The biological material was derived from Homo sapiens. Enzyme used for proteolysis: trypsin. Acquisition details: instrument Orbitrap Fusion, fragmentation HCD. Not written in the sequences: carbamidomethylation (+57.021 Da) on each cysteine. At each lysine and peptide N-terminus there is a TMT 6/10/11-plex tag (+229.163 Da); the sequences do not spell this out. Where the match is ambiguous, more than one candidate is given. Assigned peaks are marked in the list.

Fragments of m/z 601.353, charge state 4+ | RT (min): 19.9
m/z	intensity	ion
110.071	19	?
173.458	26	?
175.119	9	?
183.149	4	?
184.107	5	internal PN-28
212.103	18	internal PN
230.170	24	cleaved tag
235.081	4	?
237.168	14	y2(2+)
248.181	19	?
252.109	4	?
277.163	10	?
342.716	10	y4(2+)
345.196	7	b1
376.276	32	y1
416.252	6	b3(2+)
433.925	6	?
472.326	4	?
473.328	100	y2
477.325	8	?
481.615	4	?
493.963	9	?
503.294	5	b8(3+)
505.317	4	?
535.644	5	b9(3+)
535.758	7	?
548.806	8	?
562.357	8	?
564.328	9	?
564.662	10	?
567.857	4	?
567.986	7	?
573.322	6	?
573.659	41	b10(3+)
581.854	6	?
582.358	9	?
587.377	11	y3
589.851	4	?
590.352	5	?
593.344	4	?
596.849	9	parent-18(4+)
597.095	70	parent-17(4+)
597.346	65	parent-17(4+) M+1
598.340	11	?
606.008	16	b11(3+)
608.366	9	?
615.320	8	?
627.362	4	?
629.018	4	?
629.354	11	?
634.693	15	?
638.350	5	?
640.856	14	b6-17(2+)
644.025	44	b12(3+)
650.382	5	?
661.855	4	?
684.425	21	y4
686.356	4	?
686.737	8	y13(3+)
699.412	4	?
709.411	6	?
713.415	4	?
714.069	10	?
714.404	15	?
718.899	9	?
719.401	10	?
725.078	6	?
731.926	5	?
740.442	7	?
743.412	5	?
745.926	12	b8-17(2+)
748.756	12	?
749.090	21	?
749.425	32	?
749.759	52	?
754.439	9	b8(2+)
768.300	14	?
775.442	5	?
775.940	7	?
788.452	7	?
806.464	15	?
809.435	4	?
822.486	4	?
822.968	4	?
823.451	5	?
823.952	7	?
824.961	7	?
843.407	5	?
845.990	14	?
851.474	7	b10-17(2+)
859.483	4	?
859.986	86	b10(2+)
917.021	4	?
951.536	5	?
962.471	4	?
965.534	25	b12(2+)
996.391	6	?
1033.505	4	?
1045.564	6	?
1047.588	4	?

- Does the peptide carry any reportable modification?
  None.

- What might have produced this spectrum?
  DKEFYRPIPNPNPK
Confidence: very strong

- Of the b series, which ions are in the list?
  b1, b3, b8, b9, b10, b11 and b12.

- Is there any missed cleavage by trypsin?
  1, after K2.